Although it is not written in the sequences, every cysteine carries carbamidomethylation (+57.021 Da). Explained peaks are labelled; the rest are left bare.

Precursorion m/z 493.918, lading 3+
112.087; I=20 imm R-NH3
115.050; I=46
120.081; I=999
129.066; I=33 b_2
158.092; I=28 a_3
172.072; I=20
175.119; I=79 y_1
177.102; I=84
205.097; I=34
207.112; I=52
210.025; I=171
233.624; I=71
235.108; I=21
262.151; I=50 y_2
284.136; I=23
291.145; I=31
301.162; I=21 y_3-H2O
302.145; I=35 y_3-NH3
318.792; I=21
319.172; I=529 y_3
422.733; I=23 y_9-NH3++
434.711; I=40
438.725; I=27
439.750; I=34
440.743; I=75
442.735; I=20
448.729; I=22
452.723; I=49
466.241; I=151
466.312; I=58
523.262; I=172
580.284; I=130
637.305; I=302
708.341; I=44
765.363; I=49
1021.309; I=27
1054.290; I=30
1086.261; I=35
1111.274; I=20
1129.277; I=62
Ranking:
* GAGSTTSGVVSGSLGSR | 0.60
* something unlisted | 0.40
Observed mass: 1478.732 Da

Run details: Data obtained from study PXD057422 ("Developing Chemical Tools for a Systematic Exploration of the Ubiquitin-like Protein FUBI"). Origin (species): Homo sapiens. Recorded for this sample: strain: HEK293T; material: cell lysate pulldown; extract: neutravidin affinity pulldown. The proteins had been digested by trypsin. Acquired on Orbitrap Exploris 480. Note that fragments of known charge are reported as if singly charged.